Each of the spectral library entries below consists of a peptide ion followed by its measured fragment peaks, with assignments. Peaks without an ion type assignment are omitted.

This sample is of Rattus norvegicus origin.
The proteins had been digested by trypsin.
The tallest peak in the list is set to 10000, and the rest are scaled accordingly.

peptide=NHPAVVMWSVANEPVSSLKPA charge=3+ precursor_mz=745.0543
```text
159.092 [5210] (imm(W))
169.133 [2817] (int(PV-28))
187.108 [10000] (y2)
197.128 [2383] (int(PV))
235.082 [2267] (b2-17)
242.186 [1164] (int(LK))
252.109 [6836] (b2)
284.160 [2469] (int(PVS))
315.202 [3188] (y3)
420.199 [1176] (b4)
484.276 [2394] (int(PVSSL))
519.267 [3269] (b5)
602.351 [2622] (y6)
612.371 [3062] (int(PVSSLK))
618.335 [8545] (b6)
749.374 [8306] (b7)
798.474 [6030] (y8)
935.456 [3354] (b8)
1004.474 [5063] (b9-18)
1022.491 [3665] (b9)
1112.594 [3188] (y11)
1435.675 [2345] (b13)
```
Assignment confidence: high, 99%

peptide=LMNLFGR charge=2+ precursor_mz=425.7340
```text
86.097 [8629] (imm(L/I))
104.053 [1526] (imm(M))
120.081 [1771] (imm(F))
175.119 [1466] (y1)
217.137 [5792] (a2)
232.140 [1265] (y2)
245.132 [736] (b2)
379.208 [2893] (y3)
492.293 [2146] (y4)
589.309 [1848] (y5-17)
606.335 [10000] (y5)
737.378 [3416] (y6)
```
Assignment confidence: high, 99%

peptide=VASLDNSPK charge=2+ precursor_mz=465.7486
```text
70.066 [736] (imm(P))
72.081 [10000] (imm(V))
84.081 [952] (imm(K-17))
86.097 [2593] (imm(L/I))
129.102 [1674] (y1-18)
130.086 [428] (y1-17)
143.118 [3901] (a2)
147.112 [707] (y1)
171.113 [1891] (b2)
226.155 [462] (y2-18)
240.134 [346] (b3-18)
244.165 [1879] (y2)
331.198 [572] (y3)
445.242 [1063] (y4)
560.267 [1531] (y5)
673.353 [646] (y6)
742.374 [405] (y7-18)
743.361 [402] (y7-17)
760.384 [3271] (y7)
813.410 [518] (y8-18)
831.421 [1812] (y8)
```
Assignment confidence: high, 99%